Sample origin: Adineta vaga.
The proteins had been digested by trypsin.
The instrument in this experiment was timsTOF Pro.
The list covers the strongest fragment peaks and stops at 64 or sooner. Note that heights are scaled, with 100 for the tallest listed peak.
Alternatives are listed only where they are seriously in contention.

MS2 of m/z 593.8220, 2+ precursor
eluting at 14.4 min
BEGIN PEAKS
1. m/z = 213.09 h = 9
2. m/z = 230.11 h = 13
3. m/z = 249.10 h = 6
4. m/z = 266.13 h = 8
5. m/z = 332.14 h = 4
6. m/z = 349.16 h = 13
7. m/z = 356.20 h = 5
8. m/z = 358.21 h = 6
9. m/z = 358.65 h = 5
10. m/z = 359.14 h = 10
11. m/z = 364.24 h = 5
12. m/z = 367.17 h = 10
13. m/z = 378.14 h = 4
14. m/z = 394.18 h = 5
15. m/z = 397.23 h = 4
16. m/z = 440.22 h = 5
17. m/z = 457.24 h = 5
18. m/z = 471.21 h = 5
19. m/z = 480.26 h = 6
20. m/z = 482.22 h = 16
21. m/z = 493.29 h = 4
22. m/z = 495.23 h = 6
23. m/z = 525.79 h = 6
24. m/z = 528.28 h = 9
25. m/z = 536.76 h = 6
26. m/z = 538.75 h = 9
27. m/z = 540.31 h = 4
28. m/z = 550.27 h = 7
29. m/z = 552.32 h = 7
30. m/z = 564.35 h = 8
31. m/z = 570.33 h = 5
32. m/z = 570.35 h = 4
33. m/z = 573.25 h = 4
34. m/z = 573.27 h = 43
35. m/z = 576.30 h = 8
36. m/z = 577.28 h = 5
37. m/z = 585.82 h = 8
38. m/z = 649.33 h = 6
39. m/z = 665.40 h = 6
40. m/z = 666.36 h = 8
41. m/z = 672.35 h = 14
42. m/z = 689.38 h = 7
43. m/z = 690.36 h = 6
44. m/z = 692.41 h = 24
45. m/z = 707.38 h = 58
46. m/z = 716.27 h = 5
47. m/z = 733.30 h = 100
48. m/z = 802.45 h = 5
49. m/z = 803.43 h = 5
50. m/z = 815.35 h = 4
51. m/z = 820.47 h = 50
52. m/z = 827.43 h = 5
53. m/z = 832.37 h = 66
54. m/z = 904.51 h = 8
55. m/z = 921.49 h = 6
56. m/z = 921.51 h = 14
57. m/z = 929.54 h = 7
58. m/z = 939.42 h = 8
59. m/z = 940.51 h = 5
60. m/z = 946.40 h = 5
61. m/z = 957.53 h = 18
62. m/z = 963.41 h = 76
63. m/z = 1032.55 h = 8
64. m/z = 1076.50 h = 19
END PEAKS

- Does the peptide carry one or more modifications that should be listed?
  Nope.

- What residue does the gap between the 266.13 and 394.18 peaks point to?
  The distance between the peaks is 128.05, which fits the residue mass of glutamine (Q), 128.06.

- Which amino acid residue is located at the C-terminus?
  Asparagine, i.e. N.

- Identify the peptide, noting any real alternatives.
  {"HQQTVLIHPN": "confident"}

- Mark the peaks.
  y2 +PN = 230.11 | y3 +H = 367.17 | y4 +I = 480.26 | y6 +VL = 692.41 | y7++ +T = 397.23 | y8 +Q = 921.51 | b2 +HQ = 266.13 | b3 +Q = 394.18 | b4 +T = 495.23 | b6 +VL = 707.38 | b7 +I = 820.47 | b8 +H = 957.53 | y2-NH3 = 213.09 | y3-H2O = 349.16 | y9-NH3 = 1032.55 | b2-NH3 = 249.10 | b5-NH3 = 577.28 | b6-H2O = 689.38 | b6-NH3 = 690.36 | b7-H2O = 802.45 | b7-NH3 = 803.43 | b8-NH3 = 940.51 | int(LIH) = 364.24 | int(QQTV) = 457.24

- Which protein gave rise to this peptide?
  RNA helicase (BJG266_LOCUS3851, A0A813R4S7, Adineta steineri), residues 852 to 861 (not unique: other genes encoding it, 3).

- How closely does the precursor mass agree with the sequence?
  The error is +3.4 ppm relative to the theoretical m/z of 593.8200.